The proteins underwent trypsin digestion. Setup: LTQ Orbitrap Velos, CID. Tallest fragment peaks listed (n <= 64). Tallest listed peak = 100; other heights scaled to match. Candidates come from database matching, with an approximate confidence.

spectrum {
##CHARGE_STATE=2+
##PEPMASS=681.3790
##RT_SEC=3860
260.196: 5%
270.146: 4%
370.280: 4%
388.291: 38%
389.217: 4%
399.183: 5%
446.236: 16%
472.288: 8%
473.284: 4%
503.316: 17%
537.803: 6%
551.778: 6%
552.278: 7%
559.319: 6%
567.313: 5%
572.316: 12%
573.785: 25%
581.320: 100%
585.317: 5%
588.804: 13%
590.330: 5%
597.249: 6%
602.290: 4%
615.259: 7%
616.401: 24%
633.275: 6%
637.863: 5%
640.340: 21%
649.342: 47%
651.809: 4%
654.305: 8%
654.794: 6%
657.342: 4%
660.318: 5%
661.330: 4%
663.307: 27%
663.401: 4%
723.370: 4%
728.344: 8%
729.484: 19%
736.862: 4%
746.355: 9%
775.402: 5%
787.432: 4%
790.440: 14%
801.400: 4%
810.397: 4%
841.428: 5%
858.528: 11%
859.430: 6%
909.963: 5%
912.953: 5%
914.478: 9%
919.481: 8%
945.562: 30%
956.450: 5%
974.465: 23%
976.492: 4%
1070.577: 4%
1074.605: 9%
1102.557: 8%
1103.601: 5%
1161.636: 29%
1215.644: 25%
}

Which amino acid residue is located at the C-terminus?
Lysine, K.

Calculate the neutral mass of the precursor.
The calculation (m/z − 1.00728) × 2 returns 1360.743 Da.

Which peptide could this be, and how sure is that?
SLSESEILDKIK - 99%

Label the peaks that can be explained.
ion	m/z
y2 +IK	260.20
y3 +K	388.29
y4 +D	503.32
y5 +L	616.40
y6 +I	729.48
y7 +E	858.53
y8 +S	945.56
y8^2+	473.28
y9 +E	1074.61
y9^2+	537.80
y10 +S	1161.64
y10^2+	581.32
y11^2+ +L	637.86
b6	633.28
b7 +I	746.36
b9 +LD	974.47
b10 +K	1102.56
b10^2+	551.78
b11 +I	1215.64
y3-18	370.28
y10-18^2+	572.32
b3-18	270.15
b4-18	399.18
b6-18	615.26
b7-18	728.34
b8-18	841.43
b9-18	956.45
b10^2+ 13C	552.28

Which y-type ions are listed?
y2, y3, y4, y5, y6, y7, y8, y9, y10 and y11.

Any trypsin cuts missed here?
Missed sites: 1, after K10.